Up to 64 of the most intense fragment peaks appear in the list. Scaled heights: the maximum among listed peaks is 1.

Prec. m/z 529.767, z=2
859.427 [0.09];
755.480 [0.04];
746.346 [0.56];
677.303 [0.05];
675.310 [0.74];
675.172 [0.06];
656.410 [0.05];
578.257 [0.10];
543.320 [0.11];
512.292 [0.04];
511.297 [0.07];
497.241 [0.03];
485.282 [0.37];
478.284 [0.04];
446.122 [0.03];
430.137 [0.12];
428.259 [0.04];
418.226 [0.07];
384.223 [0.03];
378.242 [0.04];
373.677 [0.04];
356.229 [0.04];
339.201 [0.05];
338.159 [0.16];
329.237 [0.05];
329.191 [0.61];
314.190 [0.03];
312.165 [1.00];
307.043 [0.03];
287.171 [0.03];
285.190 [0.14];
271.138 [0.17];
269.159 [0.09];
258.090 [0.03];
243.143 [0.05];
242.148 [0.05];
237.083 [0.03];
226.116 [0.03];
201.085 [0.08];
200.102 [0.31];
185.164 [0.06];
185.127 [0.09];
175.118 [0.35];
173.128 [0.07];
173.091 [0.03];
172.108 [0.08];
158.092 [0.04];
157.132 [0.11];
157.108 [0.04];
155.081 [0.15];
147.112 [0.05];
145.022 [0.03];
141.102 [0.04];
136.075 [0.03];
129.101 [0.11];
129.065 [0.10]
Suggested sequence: AGAIAPC[+57.0215]D[+57.0215]VK
Confidence in the match: 70%
Other candidates: anything else (confidence 30%)
Labelled peaks: 129.065 [b2] | 129.101 [y1-H2O] | 147.112 [y1] | 172.108 [a3] | 200.102 [b3] | 242.148 [int GAI] | 338.159 [y5++] | 356.229 [a5] | 373.677 [y6++] | 384.223 [b5] | 418.226 [y3] | 430.137 [int PC[+57.0215]D[+57.0215]] | 578.257 [y4] | 675.310 [y5] | 746.346 [y6] | 859.427 [y7]

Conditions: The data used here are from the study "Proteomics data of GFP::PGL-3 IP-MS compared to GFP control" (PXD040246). organism=Caenorhabditis elegans. Sample conditions: material: embryos; treatment: heat stress (26 °C); extract: GFP-Trap immunoprecipitation. Protease: trypsin. Fragmentation was carried out by HCD, with Orbitrap Exploris 480 as the instrument.